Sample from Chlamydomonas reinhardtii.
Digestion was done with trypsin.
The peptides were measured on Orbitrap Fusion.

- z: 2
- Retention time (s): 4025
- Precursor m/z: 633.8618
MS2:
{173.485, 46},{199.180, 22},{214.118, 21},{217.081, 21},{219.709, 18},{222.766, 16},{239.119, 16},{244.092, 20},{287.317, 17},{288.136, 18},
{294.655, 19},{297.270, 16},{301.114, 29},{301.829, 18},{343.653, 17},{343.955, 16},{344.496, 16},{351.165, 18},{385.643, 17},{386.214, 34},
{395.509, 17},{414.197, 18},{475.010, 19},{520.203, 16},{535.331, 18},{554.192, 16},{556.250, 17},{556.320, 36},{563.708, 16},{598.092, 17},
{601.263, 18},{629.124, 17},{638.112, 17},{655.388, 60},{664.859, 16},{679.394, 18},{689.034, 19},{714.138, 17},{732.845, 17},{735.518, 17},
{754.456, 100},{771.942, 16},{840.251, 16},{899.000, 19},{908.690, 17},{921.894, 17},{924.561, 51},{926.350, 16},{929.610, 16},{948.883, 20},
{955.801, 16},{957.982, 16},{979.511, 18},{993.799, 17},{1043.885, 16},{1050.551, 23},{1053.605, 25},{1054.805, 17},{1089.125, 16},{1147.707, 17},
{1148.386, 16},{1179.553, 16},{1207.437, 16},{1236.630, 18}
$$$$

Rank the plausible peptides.
VNEGIVVAVGPGR [confident]

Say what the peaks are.
386.214 (y_4+), 556.320 (y_6+), 655.388 (y_7+), 754.456 (y_8+), 924.561 (y_10+), 1053.605 (y_11+), 214.118 (b_2+), 301.114 (internal-NEG), 414.197 (internal-NEGI)

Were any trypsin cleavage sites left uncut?
There are none.